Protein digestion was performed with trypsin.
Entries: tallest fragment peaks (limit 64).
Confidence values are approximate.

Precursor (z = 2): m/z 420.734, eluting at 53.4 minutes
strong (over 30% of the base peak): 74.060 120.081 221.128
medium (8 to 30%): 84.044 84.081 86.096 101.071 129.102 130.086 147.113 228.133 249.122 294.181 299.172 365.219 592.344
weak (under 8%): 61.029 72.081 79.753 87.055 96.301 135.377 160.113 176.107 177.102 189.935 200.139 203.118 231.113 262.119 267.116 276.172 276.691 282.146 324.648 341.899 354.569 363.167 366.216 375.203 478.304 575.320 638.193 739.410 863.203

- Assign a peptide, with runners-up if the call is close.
  TFNLAFK
ID confidence: 0.99

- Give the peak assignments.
  221.128 (a2), 120.081 (imm(F)), 74.060 (a1), 294.181 (y2), 592.344 (y5), 365.219 (y3), 228.133 (NL internal), 147.113 (y1), 299.172 (NLA internal), 129.102 (y1-H2O), 86.096 (imm(L/I)), 249.122 (b2), 84.081 (imm(K-NH3)), 130.086 (y1-NH3), 87.055 (imm(N)), 478.304 (y4), 575.320 (y5-NH3), 262.119 (FN internal), 375.203 (FNL internal), 739.410 (y6), 200.139 (NL-CO internal), 276.172 (y2-H2O), 363.167 (b3), 231.113 (b2-H2O)

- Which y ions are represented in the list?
  y1, y2, y3, y4, y5 and y6.

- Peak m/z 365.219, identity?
  What appears at m/z 365.219 is y3, namely the last 3 residues (AFK), charge 1+.

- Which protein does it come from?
  Alanine dehydrogenase 1 (EGM89_02965, A0AB74KME4, Helicobacter pylori), residues 365 to 371 (shared; other genes: 14).

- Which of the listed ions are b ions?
  b2 and b3.